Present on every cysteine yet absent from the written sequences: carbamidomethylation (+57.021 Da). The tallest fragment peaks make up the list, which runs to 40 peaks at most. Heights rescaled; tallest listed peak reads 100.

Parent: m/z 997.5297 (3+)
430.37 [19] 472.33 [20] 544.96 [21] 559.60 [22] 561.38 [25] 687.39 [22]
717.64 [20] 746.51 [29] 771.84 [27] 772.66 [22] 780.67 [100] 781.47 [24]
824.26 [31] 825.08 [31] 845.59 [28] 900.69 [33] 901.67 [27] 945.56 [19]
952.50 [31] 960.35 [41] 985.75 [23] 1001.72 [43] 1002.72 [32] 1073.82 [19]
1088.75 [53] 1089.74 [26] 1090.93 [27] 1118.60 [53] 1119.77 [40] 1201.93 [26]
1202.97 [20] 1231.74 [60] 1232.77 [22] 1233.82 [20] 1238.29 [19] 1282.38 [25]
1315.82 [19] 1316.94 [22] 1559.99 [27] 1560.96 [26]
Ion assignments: y11++ = 544.96, y5 = 561.38, b6 = 687.39, y7 = 746.51, y15++ = 780.67, y16++ = 824.26, y8 = 845.59, y19-H2O++ = 985.75, y10 = 1001.72, y10 isotope = 1002.72, b20++ = 1073.82, y11 = 1088.75, y11 isotope = 1089.74, b10 = 1118.60, b10 isotope = 1119.77, y12 = 1201.93, y12 isotope = 1202.97, b11 = 1231.74, b11 isotope = 1232.77, y13 = 1315.82, y15 = 1559.99, y15 isotope = 1560.96
Sequence: IPAFEETQSDLLSPFNLSGVVGKVESVK
P(correct): 0.90
Mods: none
Elemental formula: C135H216N32O44
Calculated monoisotopic mass: 2989.5648 Da
Mass error: +0.8 ppm
Share of listed intensity explained: 62%
Cleavages seen: 12 of 27
Protein match: Helicase associated domain (Ha2) protein (TGME49_318440, A0A125YMN8)
Position in protein: 1827-1854
Organism: Toxoplasma gondii
Measured neutral mass: 2989.567 Da

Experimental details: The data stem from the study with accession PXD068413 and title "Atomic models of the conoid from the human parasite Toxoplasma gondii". The analysed material came from Toxoplasma gondii. Peptides were generated by digestion with trypsin. Instrument of acquisition: Orbitrap Eclipse. Expect fragment mass errors of up to 0.5 m/z.